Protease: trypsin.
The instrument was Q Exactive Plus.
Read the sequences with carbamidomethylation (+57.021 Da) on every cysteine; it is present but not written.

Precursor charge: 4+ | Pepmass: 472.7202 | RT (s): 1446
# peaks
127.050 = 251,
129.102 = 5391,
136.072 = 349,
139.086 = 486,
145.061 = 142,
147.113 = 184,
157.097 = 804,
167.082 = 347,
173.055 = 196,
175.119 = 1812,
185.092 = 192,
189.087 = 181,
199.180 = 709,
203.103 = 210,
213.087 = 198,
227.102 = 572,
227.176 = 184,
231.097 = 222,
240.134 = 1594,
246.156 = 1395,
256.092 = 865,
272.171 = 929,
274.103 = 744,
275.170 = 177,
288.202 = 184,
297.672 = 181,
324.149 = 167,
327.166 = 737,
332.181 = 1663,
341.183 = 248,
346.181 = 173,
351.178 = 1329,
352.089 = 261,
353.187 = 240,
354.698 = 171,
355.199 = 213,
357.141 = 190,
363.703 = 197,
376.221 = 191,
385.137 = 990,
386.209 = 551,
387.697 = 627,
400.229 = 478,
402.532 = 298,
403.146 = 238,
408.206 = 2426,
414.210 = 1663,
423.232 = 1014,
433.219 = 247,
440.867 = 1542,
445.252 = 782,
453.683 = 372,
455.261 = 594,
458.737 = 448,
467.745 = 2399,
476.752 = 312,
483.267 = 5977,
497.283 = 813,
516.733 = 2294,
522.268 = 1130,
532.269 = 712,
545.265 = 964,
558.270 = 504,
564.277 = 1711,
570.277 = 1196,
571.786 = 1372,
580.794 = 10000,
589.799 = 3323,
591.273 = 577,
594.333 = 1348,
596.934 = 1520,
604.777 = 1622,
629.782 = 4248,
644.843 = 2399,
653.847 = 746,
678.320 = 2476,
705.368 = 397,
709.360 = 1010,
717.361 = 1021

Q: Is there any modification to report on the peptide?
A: Yes. Modification list: phosphorylation on S12.

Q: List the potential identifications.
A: VGDTEKPEPERS(ph)PPNR
Est. probability: 0.99
Close rivals: n/a

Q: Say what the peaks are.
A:
| m/z | ion |
|---|---|
| 129.10 | a2 |
| 139.09 | b2-H2O |
| 145.06 | internal GD-CO |
| 157.10 | b2 |
| 173.06 | internal GD |
| 175.12 | y1 |
| 203.10 | internal TE-CO |
| 213.09 | internal TE-H2O |
| 227.10 | internal PE |
| 231.10 | internal TE |
| 256.09 | internal GDT-H2O |
| 274.10 | internal GDT |
| 354.70 | y6-H3PO4^2 |
| 355.20 | internal EKP |
| 403.15 | internal GDTE |
| 467.75 | y8-H3PO4^2 |
| 483.27 | y4 |
| 516.73 | y8^2 |
| 532.27 | y9-H3PO4^2 |
| 580.79 | y10-H3PO4^2 |
| 596.93 | y15^3 |
| 629.78 | y10^2 |
| 644.84 | y11-H3PO4^2 |